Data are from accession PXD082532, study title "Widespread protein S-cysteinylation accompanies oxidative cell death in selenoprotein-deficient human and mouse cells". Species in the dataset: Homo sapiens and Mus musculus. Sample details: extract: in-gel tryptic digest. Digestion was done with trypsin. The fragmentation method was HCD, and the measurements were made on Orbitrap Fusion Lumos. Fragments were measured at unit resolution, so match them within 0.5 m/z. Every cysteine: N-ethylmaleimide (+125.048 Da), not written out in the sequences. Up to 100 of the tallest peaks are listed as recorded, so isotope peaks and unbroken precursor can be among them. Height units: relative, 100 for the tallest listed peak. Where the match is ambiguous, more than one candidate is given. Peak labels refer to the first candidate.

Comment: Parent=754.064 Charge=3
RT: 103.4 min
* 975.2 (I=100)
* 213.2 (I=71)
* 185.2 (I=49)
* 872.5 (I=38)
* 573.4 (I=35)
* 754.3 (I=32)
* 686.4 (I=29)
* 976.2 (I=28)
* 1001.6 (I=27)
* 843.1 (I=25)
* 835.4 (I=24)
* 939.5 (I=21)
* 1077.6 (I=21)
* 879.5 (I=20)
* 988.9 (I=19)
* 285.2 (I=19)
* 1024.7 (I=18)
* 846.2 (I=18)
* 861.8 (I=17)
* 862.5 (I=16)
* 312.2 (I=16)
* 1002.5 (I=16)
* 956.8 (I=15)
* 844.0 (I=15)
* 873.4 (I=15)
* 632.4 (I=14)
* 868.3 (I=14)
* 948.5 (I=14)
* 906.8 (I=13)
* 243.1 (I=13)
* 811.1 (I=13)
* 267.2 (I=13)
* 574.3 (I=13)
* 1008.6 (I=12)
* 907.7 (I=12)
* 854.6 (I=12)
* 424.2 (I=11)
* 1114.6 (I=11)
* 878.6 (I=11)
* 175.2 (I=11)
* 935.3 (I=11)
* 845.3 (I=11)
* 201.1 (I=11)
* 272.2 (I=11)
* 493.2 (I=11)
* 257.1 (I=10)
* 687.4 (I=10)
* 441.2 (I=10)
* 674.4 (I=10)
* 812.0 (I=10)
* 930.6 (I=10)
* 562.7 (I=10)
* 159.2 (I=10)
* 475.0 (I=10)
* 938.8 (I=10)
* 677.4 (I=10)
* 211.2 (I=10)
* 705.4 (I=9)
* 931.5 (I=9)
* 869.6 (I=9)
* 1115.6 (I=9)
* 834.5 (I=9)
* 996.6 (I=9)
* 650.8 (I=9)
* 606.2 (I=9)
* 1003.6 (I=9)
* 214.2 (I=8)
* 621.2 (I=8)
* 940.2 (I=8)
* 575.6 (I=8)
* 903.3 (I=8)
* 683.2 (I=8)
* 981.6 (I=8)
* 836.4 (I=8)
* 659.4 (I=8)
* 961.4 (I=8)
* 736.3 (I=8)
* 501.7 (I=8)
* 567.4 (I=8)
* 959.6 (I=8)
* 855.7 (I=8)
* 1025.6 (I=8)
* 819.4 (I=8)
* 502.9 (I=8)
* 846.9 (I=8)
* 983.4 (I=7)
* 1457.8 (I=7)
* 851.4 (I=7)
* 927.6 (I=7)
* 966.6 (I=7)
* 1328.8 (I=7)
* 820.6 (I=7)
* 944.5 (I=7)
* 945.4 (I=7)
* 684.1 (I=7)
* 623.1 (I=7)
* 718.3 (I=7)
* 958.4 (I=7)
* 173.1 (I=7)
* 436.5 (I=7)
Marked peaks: 175.2 = y1, 573.4 = y4, 686.4 = y5, 872.5 = y6, 1001.6 = y7, 1114.6 = y8, 1328.8 = y10, 975.2 = y15++, 1024.7 = y16++, 213.2 = b2, 312.2 = b3, 185.2 = a2, 159.2 = imm(W), 574.3 = y4 iso1, 687.4 = y5 iso1, 873.4 = y6 iso1, 1002.5 = y7 iso1, 1115.6 = y8 iso1
Sequences that fit:
* VLVPEHEKDVLEWIACVR | confident, 99%
Modifications: only the fixed ones
Chemical formula: C103H162N26O29S
Monoisotopic mass: 2259.1722 Da
Bonds covered: 9 of 17
Protein: Prolyl endopeptidase (PREP, P48147)
Protein's organism: Homo sapiens
Residues whose order the peaks leave open: V1-L2, P4-K8, D9-V10, A15-V17